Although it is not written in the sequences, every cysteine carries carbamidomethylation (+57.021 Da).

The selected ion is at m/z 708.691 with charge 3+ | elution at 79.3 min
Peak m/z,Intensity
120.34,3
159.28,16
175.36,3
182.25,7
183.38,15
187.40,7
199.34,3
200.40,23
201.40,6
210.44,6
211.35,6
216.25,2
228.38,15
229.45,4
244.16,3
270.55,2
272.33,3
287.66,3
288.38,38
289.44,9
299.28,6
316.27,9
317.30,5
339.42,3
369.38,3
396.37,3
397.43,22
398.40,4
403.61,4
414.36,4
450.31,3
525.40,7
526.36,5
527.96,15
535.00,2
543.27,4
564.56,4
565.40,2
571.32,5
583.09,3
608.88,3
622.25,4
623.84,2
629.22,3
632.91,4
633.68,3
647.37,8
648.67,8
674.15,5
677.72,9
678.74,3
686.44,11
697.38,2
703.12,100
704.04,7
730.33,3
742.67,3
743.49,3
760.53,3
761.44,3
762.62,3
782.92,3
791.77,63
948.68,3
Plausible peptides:
* QVWEPLQDTEHLIMDLR selected as M+1 (prob. 45%)
* QVWEPLQ(deam)DTEHLIMDLR (prob. 30%)
The 1 Da shift has two readings: isotope or deamidation.
Assignments, taking the likeliest candidate: 159.28: Imm-W, 175.36: y1, 200.40: a2, 228.38: b2, 288.38: y2, 396.37: b3-H2O, 397.43: b3-NH3, 398.40: b3-NH3 M+1, 414.36: b3, 525.40: b4-H2O, 527.96: y13 3+, 543.27: b4, 564.56: y9 2+, 647.37: y5, 760.53: y6, 948.68: y15 2+

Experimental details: Organism(s): Mus musculus. The sample: material: retina; genotype: RhoP23H/WT heterozygous; health: retinitis pigmentosa model (autosomal dominant). The enzyme used for digestion was trypsin. Fragmentation: HCD; instrument: Orbitrap Fusion Lumos. Fragment tolerance: 0.5 m/z.